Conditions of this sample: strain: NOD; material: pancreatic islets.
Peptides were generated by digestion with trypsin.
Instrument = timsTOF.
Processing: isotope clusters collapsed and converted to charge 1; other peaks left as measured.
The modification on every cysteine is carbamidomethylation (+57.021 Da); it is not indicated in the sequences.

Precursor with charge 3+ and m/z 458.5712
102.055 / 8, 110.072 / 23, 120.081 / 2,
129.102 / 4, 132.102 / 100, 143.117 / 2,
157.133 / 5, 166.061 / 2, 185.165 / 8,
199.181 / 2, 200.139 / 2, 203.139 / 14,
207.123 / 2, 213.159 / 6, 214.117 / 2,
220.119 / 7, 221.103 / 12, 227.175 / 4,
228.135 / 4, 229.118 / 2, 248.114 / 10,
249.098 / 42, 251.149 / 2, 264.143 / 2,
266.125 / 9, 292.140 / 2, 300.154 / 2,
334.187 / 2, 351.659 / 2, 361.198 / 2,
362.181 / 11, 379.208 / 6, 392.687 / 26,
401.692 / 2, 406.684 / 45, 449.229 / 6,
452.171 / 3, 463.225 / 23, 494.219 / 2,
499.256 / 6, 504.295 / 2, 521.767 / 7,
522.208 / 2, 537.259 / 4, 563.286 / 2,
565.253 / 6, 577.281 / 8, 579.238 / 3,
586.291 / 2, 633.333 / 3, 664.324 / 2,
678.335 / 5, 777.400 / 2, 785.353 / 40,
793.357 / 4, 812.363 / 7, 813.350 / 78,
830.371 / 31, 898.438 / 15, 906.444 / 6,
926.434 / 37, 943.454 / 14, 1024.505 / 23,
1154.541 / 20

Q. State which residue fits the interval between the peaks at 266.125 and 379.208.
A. The match is leucine or isoleucine (L/I): gap 113.083, residue mass 113.084.

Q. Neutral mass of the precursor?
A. In daltons, 1372.692, from (m/z − 1.00728) × 3.

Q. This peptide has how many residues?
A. Residues: 12.

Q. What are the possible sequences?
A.
  QHLCGPHLVEAL - 99%

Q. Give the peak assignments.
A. imm E 102.055 | imm H 110.072 | y1 132.102 | int LV-CO 185.165 | y2 203.139 | int LV 213.159 | int VE 229.118 | b2-H2O 248.114 | b2-NH3 249.098 | int HL 251.149 | b2 266.125 | int GPH 292.140 | int VEA 300.154 | b3-H2O 361.198 | b3-NH3 362.181 | b3 379.208 | b7-H2O++ 406.684 | int CGPH 452.171 | b8-H2O++ 463.225 | b9++ 521.767 | b4-NH3 522.208 | b10-H2O++ 577.281 | b5-NH3 579.238 | b10++ 586.291 | b7-H2O 812.363 | b7-NH3 813.350 | b7 830.371 | b8-NH3 926.434 | b8 943.454 | b9-H2O 1024.505 | b10-NH3 1154.541

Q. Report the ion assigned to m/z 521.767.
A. At m/z 521.767: b9++, corresponding to the first 9 residues (QHLCGPHLV), charge 2+.

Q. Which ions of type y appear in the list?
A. y1 and y2.

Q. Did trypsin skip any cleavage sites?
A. No missed sites.